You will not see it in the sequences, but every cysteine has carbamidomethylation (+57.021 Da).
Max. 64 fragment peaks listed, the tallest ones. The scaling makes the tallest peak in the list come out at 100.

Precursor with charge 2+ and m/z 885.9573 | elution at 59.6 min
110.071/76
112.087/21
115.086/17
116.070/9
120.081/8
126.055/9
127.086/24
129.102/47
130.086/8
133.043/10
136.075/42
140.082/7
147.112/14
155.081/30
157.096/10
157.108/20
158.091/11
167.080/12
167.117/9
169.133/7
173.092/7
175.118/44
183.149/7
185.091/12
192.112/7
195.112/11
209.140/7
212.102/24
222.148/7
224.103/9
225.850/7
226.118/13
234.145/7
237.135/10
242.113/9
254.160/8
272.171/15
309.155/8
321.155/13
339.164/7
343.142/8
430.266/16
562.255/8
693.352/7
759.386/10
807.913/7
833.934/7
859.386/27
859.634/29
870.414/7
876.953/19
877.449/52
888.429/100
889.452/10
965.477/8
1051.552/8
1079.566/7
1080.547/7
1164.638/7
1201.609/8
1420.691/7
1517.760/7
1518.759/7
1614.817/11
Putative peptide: RPPPNMICLLGPSYR (0.99)
Error: -3.9 ppm
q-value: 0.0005
Cleavage: one end was not made by the enzyme
Residues the ladder does not order: P4-M6, C8-L9, L10-Y14
Peak labels: [(112.087, "immonium R-NH3"), (133.043, "immonium C(cam)"), (136.075, "immonium Y"), (157.108, "y1-H2O"), (158.091, "y1-NH3"), (175.118, "y1"), (224.103, "int. GPS-H2O"), (237.135, "b2-NH3"), (242.113, "int. GPS"), (254.160, "b2"), (309.155, "int. PPN"), (321.155, "y2-NH3"), (343.142, "int. PNM"), (562.255, "y5-NH3"), (693.352, "b6"), (759.386, "y13(2+)"), (807.913, "y14(2+)"), (876.953, "p-H2O(2+)"), (877.449, "p-NH3(2+)"), (965.477, "y8"), (1051.552, "a9"), (1079.566, "b9"), (1420.691, "y12"), (1517.760, "y13"), (1518.759, "y13+i"), (1614.817, "y14")]

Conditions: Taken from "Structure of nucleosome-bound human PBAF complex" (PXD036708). The sample was sourced from Homo sapiens. The sample: strain: Expi293F; material: purified recombinant PBAF complex bound to acetylated nucleosome; treatment: DSS cross-linking with ADP-BeF3. Peptides were produced with trypsin as the protease. Acquisition details: instrument Q Exactive, fragmentation HCD.